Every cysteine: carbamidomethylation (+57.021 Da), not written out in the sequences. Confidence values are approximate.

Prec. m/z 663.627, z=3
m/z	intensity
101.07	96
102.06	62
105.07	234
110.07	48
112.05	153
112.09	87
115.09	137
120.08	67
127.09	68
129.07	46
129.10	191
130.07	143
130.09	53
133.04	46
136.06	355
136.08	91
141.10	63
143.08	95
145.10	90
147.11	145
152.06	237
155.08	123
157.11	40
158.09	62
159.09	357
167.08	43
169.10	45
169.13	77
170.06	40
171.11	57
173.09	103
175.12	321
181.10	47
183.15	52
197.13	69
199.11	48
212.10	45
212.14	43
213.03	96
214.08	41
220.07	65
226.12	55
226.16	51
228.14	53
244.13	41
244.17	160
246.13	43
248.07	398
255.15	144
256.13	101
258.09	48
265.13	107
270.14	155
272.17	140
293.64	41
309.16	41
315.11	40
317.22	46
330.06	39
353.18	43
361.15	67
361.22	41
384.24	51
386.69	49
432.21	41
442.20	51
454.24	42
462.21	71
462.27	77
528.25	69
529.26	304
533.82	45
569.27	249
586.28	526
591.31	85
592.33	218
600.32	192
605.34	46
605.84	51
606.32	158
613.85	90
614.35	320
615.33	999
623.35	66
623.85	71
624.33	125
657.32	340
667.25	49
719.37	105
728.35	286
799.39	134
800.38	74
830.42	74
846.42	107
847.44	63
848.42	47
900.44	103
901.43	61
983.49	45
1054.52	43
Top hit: none found
Measured neutral mass: 1987.859 Da

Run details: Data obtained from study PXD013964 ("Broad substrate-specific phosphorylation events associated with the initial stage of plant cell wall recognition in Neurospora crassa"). The sample derives from Neurospora crassa. Instrument of acquisition: Q Exactive.